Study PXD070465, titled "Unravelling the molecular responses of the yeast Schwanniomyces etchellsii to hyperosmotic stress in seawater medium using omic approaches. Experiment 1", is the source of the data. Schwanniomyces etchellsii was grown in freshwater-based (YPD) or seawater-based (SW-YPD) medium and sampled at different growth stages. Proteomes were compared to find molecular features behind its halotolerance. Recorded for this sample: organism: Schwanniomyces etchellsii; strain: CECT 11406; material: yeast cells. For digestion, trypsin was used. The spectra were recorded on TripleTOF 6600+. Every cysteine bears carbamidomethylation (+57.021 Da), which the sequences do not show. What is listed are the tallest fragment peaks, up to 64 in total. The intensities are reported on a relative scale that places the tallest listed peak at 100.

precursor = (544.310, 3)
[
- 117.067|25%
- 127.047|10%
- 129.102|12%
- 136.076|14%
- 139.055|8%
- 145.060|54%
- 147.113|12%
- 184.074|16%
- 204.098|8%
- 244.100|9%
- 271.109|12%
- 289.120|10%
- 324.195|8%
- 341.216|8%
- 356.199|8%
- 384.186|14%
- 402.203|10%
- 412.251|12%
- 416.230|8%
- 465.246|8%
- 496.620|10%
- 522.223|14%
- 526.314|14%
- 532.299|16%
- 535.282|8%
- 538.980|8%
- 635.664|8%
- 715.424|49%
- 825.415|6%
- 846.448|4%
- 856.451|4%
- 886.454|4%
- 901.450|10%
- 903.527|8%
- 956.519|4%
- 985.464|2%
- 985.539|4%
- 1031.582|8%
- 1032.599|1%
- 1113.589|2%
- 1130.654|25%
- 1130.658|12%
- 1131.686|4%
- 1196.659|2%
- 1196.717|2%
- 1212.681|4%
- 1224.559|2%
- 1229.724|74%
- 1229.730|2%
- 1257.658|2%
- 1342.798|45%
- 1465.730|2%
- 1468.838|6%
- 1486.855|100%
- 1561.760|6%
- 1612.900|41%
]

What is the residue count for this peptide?
Peptide length = 16 residues.

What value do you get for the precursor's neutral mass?
1629.908 Da, which is the difference m/z − 1.00728 multiplied by 3.

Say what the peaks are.
a2: 117.067
y1-H2O: 129.102
b2: 145.060
y1: 147.113
b3-H2O: 184.074
b4-H2O: 271.109
b5-H2O: 384.186
b5: 402.203
y13++: 715.424
y8: 903.527
y9: 1031.582
y10: 1130.654
y11-NH3: 1212.681
y11: 1229.724
b13: 1257.658
y12: 1342.798
y14-H2O: 1468.838
y14: 1486.855

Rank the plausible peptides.
GSGSIVVQGSKQEVKK
Confidence: 0.99
Also possible: none close

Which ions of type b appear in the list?
b2, b5 and b13.